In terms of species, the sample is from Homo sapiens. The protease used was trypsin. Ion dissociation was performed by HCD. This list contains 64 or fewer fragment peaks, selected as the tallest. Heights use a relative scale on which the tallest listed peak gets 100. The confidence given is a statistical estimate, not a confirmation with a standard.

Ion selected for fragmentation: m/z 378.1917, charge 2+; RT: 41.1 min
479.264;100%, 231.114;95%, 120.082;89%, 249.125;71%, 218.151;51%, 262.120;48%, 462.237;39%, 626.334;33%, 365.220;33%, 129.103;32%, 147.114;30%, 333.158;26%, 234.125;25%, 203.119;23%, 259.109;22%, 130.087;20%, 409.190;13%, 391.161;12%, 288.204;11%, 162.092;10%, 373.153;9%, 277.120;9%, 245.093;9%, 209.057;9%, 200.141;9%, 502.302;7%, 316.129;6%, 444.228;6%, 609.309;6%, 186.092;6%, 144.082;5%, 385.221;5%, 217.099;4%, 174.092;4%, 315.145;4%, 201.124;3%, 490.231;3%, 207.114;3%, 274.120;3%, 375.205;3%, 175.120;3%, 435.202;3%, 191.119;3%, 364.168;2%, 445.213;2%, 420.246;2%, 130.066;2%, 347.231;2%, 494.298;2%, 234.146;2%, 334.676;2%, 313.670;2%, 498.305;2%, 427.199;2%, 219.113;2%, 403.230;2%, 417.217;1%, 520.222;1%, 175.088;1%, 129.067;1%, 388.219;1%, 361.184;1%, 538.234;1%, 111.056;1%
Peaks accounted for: 147.114 y1 +K; 218.151 y2 +A; 365.220 y3 +F; 479.264 y4 +N; 626.334 y5 +F; 313.670 y5++; 277.120 b2 +[+42.0106]-SF; 391.161 b3 +N; 538.234 b4 +F; 129.103 y1-H2O; 130.087 y1-NH3; 200.141 y2-H2O; 201.124 y2-NH3; 462.237 y4-NH3; 609.309 y5-NH3; 259.109 b2-H2O; 373.153 b3-H2O; 520.222 b4-H2O; 249.125 a2; 191.119 internal FA-CO; 219.113 internal FA; 234.125 internal FN-CO; 262.120 internal FN; 333.158 internal NFA; 409.190 internal FNF; 120.082 F immonium
Ranked matches:
1. [+42.0106]-SFNFAK	0.99
PTMs: acetylation on the N-terminus; Monoisotopic mass: 754.3650 Da; Precursor error: +5.1 ppm; Cleavages seen: 5 of 5; Precursor neutral mass: 754.369 Da; Order not shown by the fragments: none